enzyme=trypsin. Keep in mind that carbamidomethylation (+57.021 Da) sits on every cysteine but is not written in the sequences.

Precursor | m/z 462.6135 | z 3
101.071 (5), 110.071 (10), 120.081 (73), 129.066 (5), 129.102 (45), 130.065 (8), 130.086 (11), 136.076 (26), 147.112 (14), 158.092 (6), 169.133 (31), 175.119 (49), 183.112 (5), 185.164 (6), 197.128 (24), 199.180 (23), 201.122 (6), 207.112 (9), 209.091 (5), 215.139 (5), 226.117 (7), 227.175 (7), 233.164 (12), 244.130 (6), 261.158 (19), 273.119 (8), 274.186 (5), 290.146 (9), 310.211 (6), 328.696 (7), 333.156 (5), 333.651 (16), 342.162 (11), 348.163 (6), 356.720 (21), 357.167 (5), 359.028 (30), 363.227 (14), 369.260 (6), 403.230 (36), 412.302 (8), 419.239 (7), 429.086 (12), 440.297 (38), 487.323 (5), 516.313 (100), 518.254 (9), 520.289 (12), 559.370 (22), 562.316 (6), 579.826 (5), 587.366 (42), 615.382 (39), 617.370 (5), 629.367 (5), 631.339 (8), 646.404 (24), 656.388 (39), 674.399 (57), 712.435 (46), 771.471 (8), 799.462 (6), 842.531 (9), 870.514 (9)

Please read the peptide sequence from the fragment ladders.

Precursor at m/z 462.6135 and 3+, hence neutral mass 1384.819 Da.

y-ion ladder, read starting at the C-terminus, from H2O plus a proton (19.018):
y1 175.119: +156.101 = R
y2 290.146: +115.027 = D
y3 403.230: +113.084 = L/I
y4 516.313: +113.083 = L/I
y5 615.382: +99.069 = V
y6 712.435: +97.053 = P
y7 799.462: +87.027 = S
Last y ion to whole peptide (MH+): 586.36 = unidentified residues

b series, read from the N-terminus, starting from a proton (1.007):
b? 369.260: +368.253 = unidentified residues
b? 440.297: +71.037 = A
b? 587.366: +147.069 = F
b? 674.399: +87.033 = S
b? 870.514: +196.115 = a gap that fits P + V (order open)

Putting the steps together: [368.253 Da]AFSPVLLDR. This is not a full sequence. Any L could be I.

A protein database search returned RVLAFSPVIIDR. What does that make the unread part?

368.253 = RVL (calculated 368.254)
The whole peptide comes to 1384.819 Da, against 1384.819 measured.

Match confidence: 99%
Peak assignments: y1 (175.119), y2 (290.146), y3 (403.230), y4 (516.313), y5 (615.382), y6 (712.435), y6(2+) (356.720), y7 (799.462), b3 (369.260), b4 (440.297), b5 (587.366), b6 (674.399), b8 (870.514), y1-NH3 (158.092), y2-NH3 (273.119), b2-NH3(2+) (120.081), b6-H2O (656.388), b6-H2O(2+) (328.696), a4 (412.302), a5 (559.370), a6 (646.404), internal PV-CO (169.133), internal PV (197.128), internal II-CO (199.180), internal II (227.175), internal PVI (310.211)